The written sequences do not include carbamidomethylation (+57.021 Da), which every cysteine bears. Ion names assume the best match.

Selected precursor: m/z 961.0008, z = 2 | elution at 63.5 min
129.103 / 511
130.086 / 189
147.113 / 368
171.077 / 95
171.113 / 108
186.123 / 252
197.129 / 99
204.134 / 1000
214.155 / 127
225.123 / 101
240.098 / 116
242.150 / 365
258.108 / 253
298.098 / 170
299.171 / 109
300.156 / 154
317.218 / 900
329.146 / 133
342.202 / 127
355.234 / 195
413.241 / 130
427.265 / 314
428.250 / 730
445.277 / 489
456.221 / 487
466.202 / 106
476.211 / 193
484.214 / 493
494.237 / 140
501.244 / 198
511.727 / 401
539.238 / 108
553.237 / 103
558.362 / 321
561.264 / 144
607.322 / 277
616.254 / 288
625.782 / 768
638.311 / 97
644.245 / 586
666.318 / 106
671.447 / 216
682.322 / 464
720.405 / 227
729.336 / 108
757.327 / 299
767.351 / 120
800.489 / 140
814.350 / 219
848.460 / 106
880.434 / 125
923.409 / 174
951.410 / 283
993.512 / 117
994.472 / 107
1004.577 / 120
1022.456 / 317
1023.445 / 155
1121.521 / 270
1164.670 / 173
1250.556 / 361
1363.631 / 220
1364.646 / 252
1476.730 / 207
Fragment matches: 147.113 is y(1) +K | 204.134 is y(2) +G | 317.218 is y(3) +L | 445.277 is y(4) +Q | 558.362 is y(5) +I | 671.447 is y(6) +L | 800.489 is y(7) +E | 1164.670 is y(11) | 484.214 is b(5) | 644.245 is b(6) +C | 757.327 is b(7) +I | 814.350 is b(8) +G | 951.410 is b(9) +H | 476.211 is b(9)++ | 1022.456 is b(10) +A | 511.727 is b(10)++ | 1121.521 is b(11) +V | 561.264 is b(11)++ | 1250.556 is b(12) +E | 625.782 is b(12)++ | 1363.631 is b(13) +L | 682.322 is b(13)++ | 1476.730 is b(14) +I | 129.103 is y(1)-H2O | 130.086 is y(1)-NH3 | 186.123 is y(2)-H2O | 427.265 is y(4)-H2O | 428.250 is y(4)-NH3 | 171.077 is b(2)-H2O | 258.108 is b(3)-H2O | 329.146 is b(4)-H2O | 466.202 is b(5)-H2O | 456.221 is a(5) | 616.254 is a(6) | 729.336 is a(7) | 923.409 is a(9) | 171.113 is internal-IG | 214.155 is internal-IQ-CO | 242.150 is internal-IQ | 298.098 is internal-HC | 299.171 is internal-QLG | 300.156 is internal-AVE | 342.202 is internal-VEL | 355.234 is internal-LIQ | 413.241 is internal-AVEL
Putative peptide: STSAHCIGHAVELIQLGK
Confidence in the match: very high
Calculated mass: 1919.9887 Da; Explained intensity: 84%; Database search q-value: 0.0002; Source protein: 3-oxoacyl-[acyl-carrier-protein] synthase 1 (fabB, B4EZG2); Taxon: Proteus mirabilis; Residues the ladder does not order: S1-H5

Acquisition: Species in the dataset: Candida albicans and Proteus mirabilis HI4320. Experimental condition: strain: HI4320; medium: KBM cell culture medium; treatment: none (unconditioned medium); time: 5 h. Proteins were digested with trypsin. Acquisition was done on Q Exactive HF.